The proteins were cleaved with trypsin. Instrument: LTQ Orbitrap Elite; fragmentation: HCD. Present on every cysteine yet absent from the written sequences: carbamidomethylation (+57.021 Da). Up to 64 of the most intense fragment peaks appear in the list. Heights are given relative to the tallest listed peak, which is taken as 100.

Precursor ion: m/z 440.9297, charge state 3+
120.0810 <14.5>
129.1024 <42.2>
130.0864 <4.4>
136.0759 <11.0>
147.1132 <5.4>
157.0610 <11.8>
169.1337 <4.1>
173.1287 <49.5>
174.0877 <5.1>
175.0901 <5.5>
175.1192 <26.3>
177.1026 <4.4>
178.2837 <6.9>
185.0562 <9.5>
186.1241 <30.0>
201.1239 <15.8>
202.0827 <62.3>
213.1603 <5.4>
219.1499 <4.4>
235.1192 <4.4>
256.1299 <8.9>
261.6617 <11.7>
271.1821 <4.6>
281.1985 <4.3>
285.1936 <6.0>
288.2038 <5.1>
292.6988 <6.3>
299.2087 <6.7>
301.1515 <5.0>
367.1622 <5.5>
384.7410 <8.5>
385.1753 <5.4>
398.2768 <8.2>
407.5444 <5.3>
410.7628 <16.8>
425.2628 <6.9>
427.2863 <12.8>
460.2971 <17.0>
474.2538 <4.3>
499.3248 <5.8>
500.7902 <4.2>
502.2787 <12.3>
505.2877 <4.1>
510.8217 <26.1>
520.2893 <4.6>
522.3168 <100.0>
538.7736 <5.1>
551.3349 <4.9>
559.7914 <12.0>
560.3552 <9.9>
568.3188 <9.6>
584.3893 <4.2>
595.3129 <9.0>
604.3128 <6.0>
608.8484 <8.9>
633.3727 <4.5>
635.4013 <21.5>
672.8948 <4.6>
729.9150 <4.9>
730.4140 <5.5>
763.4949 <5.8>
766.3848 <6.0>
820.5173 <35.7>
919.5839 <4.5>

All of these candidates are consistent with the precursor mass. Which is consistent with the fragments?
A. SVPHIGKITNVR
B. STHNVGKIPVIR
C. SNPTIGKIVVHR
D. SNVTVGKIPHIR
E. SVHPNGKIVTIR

D = SNVTVGKIPHIR. Matched ions (b and y): 1 for A, 3 for B, 3 for C, 15 for D and 2 for E.

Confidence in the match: 0.99
Marked peaks:
175.1192: y1 +R
288.2038: y2 +I
425.2628: y3 +H
522.3168: y4 +P
261.6617: y4 2+
635.4013: y5 +I
763.4949: y6 +K
820.5173: y7 +G
410.7628: y7 2+
919.5839: y8 +V
460.2971: y8 2+
510.8217: y9 2+ +T
560.3552: y10 2+ +V
202.0827: b2 +SN
301.1515: b3 +V
505.2877: y4-NH3
185.0562: b2-NH3
385.1753: b4-NH3
174.0877: a2
173.1287: internal VT-CO
186.1241: internal GK
201.1239: internal VT
235.1192: internal PH
285.1936: internal VGK
299.2087: internal GKI
398.2768: internal VGKI